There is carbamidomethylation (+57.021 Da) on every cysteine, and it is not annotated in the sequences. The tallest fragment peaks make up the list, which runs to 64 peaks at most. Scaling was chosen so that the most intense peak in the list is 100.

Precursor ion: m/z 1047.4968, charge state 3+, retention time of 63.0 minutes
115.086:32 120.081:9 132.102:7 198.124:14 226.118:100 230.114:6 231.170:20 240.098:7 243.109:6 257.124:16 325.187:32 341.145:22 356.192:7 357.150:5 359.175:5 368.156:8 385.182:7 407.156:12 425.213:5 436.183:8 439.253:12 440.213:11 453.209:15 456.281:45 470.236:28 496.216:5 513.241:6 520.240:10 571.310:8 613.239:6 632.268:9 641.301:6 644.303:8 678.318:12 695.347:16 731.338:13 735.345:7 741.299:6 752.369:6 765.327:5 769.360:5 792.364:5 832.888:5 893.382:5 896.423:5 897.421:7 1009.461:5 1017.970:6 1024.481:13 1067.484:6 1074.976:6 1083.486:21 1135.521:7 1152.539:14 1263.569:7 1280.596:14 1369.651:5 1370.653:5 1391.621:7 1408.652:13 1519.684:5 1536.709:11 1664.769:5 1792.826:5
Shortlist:
1. LAGNNPQGGSQQQQQQQQNMLSGFDPQVL - almost certain, 99%
PTMs: none; Elemental formula: C130H206N42O47S; Monoisotopic mass: 3139.4741 Da; Intensity explained: 72%; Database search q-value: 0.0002; Neutral mass: 3139.469 Da; Termini: one end was not made by the enzyme
Peak assignments: y1 132.102, y2 231.170, y4 456.281, y5 571.310, b4 356.192, b5 470.236, b7 695.347, b8 752.369, b10 896.423, b11 1024.481, b12 1152.539, b13 1280.596, b14 1408.652, b15 1536.709, b16 1664.769, b17 1792.826, y4-17 439.253, b5-17 453.209, b7-17 678.318, b8-17 735.345, b9-17 792.364, b12-17 1135.521, b13-17 1263.569, b14-17 1391.621, b15-17 1519.684, internal PQ-28 198.124, internal PQ 226.118, internal QN 243.109, internal QQ 257.124, internal PQV 325.187, internal DPQ 341.145, internal AGNN 357.150, internal NML 359.175, internal QQQ 385.182, internal SGFD 407.156, internal DPQV 440.213, internal QQQQ 513.241, imm F 120.081

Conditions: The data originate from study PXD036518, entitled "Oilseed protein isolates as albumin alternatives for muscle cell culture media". The sample: organism: Brassica napus; material: rapeseed protein isolate; extract: alkaline extraction, acid precipitation, soluble at pH 7.2, ultrafiltration 3 kDa. Cleavage enzyme: trypsin. How were the spectra acquired? On Orbitrap Exploris 480, using HCD.